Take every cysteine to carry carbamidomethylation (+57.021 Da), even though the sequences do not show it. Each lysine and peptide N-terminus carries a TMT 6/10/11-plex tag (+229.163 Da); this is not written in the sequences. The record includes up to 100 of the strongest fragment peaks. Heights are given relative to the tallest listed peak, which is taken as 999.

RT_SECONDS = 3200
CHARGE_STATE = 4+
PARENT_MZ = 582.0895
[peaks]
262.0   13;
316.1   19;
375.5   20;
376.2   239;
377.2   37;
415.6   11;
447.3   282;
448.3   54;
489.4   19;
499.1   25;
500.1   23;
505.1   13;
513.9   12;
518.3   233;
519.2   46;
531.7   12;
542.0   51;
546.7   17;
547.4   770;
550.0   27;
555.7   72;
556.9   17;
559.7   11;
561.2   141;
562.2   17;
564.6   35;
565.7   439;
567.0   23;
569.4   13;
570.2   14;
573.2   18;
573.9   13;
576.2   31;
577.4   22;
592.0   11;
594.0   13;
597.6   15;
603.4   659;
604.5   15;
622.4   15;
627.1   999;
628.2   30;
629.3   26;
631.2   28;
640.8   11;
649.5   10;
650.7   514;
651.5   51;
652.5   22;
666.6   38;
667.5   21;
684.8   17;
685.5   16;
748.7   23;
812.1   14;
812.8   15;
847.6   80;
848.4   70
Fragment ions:
376.2: y1
447.3: y2
518.3: y3
847.6: b11²⁺
377.2: y1+i
448.3: y2+i
519.2: y3+i
Interpretation: KNSTTDQVYQAIAAK
Posterior probability: 0.90
Mods: only the fixed ones | Formula: C94[13C]12H176N23[15N]3O31 | Calculated monoisotopic mass: 2324.3308 Da | Error: -0.8 ppm | Explained intensity: 18% | Bond coverage: 4 of 14 | Source protein: Sorting nexin-27 (Snx27, Q3UHD6) | Residues: 291-305 | Species: Mus musculus | Precursor neutral mass: 2324.329 Da | Order taken from the database: K1-A11

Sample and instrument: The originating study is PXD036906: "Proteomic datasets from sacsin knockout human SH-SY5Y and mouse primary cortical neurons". Sample origin: Mus musculus. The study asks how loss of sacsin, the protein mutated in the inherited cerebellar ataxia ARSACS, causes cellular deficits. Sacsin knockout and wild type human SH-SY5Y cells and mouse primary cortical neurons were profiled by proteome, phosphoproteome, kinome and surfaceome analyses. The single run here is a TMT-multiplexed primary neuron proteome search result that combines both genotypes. Digest: trypsin. Fragmentation by CID. Fragment masses are of low resolution, good to about 0.5 m/z.